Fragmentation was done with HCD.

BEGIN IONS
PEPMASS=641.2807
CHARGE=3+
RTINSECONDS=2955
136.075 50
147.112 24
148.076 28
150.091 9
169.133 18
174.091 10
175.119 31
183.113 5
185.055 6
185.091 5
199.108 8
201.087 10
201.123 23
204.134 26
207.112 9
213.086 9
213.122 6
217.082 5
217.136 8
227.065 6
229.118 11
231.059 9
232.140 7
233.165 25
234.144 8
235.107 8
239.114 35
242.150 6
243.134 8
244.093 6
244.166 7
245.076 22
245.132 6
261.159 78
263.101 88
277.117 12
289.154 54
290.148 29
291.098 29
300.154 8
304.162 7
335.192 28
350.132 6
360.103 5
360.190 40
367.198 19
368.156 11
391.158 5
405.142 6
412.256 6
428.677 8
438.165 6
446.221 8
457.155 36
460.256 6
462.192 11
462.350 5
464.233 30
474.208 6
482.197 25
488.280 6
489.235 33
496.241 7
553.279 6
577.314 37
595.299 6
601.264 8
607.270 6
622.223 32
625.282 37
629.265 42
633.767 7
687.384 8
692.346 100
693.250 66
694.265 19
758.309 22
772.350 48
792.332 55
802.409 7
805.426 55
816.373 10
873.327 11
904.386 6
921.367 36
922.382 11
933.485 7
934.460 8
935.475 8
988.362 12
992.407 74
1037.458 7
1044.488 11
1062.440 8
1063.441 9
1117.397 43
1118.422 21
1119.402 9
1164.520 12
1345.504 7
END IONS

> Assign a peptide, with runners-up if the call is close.
THENFEDDELDIETSK, 99%

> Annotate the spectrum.
| m/z | ion |
|---|---|
| 147.112 | y1 |
| 234.144 | y2 |
| 335.192 | y3 |
| 464.233 | y4 |
| 577.314 | y5 |
| 692.346 | y6 |
| 805.426 | y7 |
| 934.460 | y8 |
| 1164.520 | y10 |
| 239.114 | b2 |
| 368.156 | b3 |
| 482.197 | b4 |
| 629.265 | b5 |
| 758.309 | b6 |
| 873.327 | b7 |
| 988.362 | b8 |
| 1117.397 | b9 |
| 1345.504 | b11 |
| 446.221 | y4-H2O |
| 360.103 | internal EDD |
| 391.158 | internal ENF |

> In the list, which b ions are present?
b2, b3, b4, b5, b6, b7, b8, b9 and b11.

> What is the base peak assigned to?
The peak at m/z 692.346 is the ion y6, which here means the last 6 residues (DIETSK), charge 1+.

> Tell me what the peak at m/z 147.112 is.
The ion at m/z 147.112 is y1, corresponding to the last residue (K), charge 1+.